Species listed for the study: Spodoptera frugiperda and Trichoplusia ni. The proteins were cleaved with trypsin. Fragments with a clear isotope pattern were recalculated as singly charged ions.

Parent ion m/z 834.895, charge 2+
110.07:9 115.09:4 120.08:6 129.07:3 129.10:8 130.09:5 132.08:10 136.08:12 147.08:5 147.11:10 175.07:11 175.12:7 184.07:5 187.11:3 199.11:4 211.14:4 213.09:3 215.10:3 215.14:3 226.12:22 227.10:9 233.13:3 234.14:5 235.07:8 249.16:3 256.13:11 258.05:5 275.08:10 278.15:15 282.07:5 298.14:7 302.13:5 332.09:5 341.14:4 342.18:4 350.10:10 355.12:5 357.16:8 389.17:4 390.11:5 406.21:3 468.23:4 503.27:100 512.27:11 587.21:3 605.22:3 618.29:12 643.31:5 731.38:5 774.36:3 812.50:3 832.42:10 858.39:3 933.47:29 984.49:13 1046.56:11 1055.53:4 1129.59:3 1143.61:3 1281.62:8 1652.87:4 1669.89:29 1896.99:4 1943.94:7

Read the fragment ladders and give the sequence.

The precursor is at m/z 834.895, its charge is 2+, and its neutral mass is 1667.775 Da.

The y ions, taken from the C-terminus, build up from water plus a proton (19.018):
y1 147.11: +128.09 = K
y2 278.15: +131.04 = M
y3 406.21: +128.06 = Q
y4 503.27: +97.06 = P
y5 618.29: +115.02 = D
y6 731.38: +113.09 = L/I
y7 832.42: +101.04 = T
y8 933.47: +101.05 = T
y9 1046.56: +113.09 = L/I
Taking the last y ion from MH+ leaves 622.22 = an unresolved gap

From the N-terminus, the b series, with one proton (1.007) as its origin:
b2 175.07: +174.06 = possibly S + S
b4 389.17: +214.10 = a mass that would fit D + V

The complement of y 1046.56 lies 234.06 from b 389.17: a mass that would fit M(+15.99) + S

Partial sequence: (174.06 Da)(214.10 Da)(234.06 Da)LTTLDPQMK. Each L may be isoleucine.

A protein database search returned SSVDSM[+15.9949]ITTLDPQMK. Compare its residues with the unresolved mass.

174.06 Da is SS, whose residues add up to 174.064.
214.10 Da is VD, whose residues add up to 214.095.
234.06 Da is SM[+15.9949], whose residues add up to 234.067.
Peptide mass: 1667.775 Da (calculated).

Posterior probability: 0.99
Fragment assignments:
* 503.27 = y_4
* 933.47 = y_8
* 226.12 = internal PQ
* 278.15 = y_2
* 618.29 = y_5
* 175.07 = b_2
* 256.13 = b_3-H2O
* 1046.56 = y_9
* 147.11 = y_1
* 832.42 = y_7
* 350.10 = internal DSM[+15.9949]
* 235.07 = internal SM[+15.9949]
* 129.10 = y_1-H2O
* 357.16 = internal PQM
* 731.38 = y_6
* 302.13 = internal SVD
* 332.09 = internal DSM[+15.9949]-H2O
* 130.09 = y_1-NH3
* 147.08 = a_2
* 389.17 = b_4
* 341.14 = internal DPQ
* 605.22 = b_6-H2O
* 1129.59 = y_10-CH4SO
* 215.10 = internal VD
* 187.11 = internal SV
* 213.09 = internal DP
* 215.14 = internal IT
* 406.21 = y_3